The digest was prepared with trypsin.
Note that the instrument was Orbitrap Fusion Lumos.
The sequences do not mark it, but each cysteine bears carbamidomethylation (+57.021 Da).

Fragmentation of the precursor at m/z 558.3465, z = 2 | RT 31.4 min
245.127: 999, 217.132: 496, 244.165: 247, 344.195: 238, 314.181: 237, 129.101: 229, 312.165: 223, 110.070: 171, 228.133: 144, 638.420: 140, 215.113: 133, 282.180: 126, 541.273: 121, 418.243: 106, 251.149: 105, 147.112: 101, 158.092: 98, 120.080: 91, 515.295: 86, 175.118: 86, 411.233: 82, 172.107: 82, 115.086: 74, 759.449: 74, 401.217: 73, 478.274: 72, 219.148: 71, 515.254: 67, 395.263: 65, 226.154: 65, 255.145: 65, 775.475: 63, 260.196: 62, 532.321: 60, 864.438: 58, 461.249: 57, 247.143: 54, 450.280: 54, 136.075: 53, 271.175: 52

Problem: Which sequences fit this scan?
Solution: INIHPALLPK 99%

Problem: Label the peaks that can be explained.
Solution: imm(H) 110.070; y1-H2O 129.101; y1 147.112; y2-H2O 226.154; b2 228.133; y2 244.165; a4 450.280; b4-NH3 461.249; b4 478.274; y6 638.420; b7 759.449; y7 775.475

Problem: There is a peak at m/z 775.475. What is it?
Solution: That's y7 at m/z 775.475, in other words the last 7 residues (HPALLPK), charge 1+.